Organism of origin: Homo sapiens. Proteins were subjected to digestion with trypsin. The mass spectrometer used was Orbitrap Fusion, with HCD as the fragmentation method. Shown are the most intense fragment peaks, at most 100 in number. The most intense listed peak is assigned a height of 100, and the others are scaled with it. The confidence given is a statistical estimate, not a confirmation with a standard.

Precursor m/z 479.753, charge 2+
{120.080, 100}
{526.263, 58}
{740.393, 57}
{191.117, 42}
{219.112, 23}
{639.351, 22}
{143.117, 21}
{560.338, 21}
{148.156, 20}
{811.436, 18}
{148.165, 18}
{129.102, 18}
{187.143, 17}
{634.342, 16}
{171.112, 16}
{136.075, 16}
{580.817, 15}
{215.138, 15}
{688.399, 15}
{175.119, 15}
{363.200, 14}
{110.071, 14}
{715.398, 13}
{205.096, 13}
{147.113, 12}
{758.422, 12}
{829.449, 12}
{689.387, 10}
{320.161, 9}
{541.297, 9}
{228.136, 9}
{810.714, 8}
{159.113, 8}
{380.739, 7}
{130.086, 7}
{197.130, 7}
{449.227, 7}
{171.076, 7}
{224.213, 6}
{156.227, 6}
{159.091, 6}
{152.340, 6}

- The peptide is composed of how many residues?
  Number of residues: 8.

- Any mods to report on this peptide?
  The answer is no.

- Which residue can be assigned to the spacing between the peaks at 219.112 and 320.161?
  Delta = 101.049; match: threonine (T) (residue mass 101.048).

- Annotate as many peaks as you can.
  175.119 [y(1)] | 363.200 [y(3)] | 526.263 [y(4)] | 639.351 [y(5)] | 740.393 [y(6)] | 811.436 [y(7)] | 219.112 [b(2)] | 320.161 [b(3)] | 191.117 [a(2)] | 187.143 [int. TL-CO] | 197.130 [int. TL-H2O] | 215.138 [int. TL] | 120.080 [immonium F] | 136.075 [immonium Y]

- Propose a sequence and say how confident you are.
  1. FATLYSTR - 99%

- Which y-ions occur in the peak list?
  y1, y3, y4, y5, y6 and y7.

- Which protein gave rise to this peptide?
  Endonuclease domain-containing 1 protein (ENDOD1, O94919), residues 65 to 72.

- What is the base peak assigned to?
  m/z 120.080 represents immonium F, namely the immonium ion of phenylalanine.

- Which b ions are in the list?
  b2 and b3.